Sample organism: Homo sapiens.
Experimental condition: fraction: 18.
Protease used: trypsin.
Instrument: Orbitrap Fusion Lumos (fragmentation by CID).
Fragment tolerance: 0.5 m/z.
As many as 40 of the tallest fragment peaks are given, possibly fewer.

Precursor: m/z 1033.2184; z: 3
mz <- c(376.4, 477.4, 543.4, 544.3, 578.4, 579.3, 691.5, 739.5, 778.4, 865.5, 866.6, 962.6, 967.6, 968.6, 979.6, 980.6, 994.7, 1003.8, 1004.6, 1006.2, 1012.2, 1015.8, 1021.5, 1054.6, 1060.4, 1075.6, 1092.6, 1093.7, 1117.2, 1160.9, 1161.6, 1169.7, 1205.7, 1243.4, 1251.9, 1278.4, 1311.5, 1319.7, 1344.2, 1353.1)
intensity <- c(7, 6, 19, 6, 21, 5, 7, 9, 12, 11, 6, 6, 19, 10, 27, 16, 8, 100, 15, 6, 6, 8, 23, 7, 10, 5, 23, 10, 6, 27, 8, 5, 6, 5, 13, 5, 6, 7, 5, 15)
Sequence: [TMT6plex]-ISIPVDISDSDM[Oxidation]M[Oxidation]LNIINSSITTK[TMT6plex] (99%)
Modified residues: a TMT 6/10/11-plex tag on the N-terminus, oxidation on M12, oxidation on M13 and a TMT 6/10/11-plex tag on K24
Elemental formula: C127[13C]8H231N29[15N]2O46S2
Monoisotopic mass: 3096.6340 Da
Error: -0.2 ppm
Cleavages seen: 15 of 23
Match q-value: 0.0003
Protein match: T-complex protein 1 subunit gamma (CCT3, P49368)
Species: Homo sapiens
Observed mass: 3096.633 Da
Assigned peaks: {"b16^2": 1003.8, "b19^2": 1160.9, "y7": 979.6, "y8": 1092.6, "y3": 578.4, "b7": 967.6, "b3": 543.4, "y7 iso1": 980.6, "b21-H2O^2": 1251.9, "y5": 778.4, "y6": 865.5, "y8 iso1": 1093.7, "b17^2": 1060.4, "b7 iso1": 968.6, "b5": 739.5, "b16-H2O^2": 994.7, "y1": 376.4, "b8": 1054.6, "y4": 691.5, "y10": 1319.7, "y6 iso1": 866.6, "b3 iso1": 544.3, "b18^2": 1117.2, "y9": 1205.7, "y2": 477.4, "y7-NH3": 962.6, "y3 iso1": 579.3, "y21^2": 1278.4, "y8-NH3": 1075.6, "b9": 1169.7}